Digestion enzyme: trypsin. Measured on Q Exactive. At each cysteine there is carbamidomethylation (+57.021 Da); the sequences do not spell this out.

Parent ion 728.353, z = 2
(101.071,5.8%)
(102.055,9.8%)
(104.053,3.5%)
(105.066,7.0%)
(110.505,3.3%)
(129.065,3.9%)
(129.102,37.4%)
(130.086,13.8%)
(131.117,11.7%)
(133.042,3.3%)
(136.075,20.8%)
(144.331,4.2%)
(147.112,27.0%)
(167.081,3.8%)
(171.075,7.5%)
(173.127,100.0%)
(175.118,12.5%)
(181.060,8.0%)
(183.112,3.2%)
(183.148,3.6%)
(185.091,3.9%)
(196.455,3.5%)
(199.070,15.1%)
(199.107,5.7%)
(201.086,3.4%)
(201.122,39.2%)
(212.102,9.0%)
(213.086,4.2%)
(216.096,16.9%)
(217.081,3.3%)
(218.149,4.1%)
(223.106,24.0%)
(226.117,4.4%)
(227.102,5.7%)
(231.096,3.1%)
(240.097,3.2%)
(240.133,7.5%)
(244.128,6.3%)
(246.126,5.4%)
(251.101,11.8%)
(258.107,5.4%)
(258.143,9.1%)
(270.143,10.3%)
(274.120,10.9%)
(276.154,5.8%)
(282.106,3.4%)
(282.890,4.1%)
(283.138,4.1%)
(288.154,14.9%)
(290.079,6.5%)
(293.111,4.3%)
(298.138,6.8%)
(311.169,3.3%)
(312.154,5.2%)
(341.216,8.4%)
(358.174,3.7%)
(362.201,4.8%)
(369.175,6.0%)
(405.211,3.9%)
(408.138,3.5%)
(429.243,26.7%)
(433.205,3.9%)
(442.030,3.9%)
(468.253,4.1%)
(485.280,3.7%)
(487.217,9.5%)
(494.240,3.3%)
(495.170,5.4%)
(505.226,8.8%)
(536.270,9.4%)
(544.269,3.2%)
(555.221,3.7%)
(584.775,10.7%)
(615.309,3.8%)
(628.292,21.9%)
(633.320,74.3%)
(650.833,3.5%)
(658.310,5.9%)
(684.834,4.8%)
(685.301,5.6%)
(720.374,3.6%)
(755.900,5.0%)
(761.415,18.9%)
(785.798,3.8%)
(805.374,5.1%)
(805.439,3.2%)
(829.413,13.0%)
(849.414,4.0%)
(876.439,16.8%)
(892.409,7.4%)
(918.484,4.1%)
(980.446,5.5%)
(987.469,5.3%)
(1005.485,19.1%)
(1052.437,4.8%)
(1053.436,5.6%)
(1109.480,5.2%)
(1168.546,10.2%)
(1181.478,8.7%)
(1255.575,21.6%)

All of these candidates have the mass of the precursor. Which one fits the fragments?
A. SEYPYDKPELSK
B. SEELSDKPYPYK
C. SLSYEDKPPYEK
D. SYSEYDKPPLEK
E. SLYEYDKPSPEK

Option C, SLSYEDKPPYEK.

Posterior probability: 0.99
Fragment ions:
147.112: y1
276.154: y2
536.270: y4
633.320: y5
761.415: y6
876.439: y7
1005.485: y8
1168.546: y9
584.775: y9++
1255.575: y10
628.292: y10++
684.834: y11++
201.122: b2
288.154: b3
129.102: y1-H2O
130.086: y1-NH3
258.143: y2-H2O
615.309: y5-H2O
987.469: y8-H2O
494.240: y8-H2O++
183.112: b2-H2O
270.143: b3-H2O
433.205: b4-H2O
805.374: b7-H2O
173.127: a2
223.106: SY-CO internal
244.128: DK internal
251.101: SY internal
293.111: YE internal
358.174: PPY internal
408.138: YED internal
487.217: PPYE internal
495.170: SYED internal
102.055: immonium E
136.075: immonium Y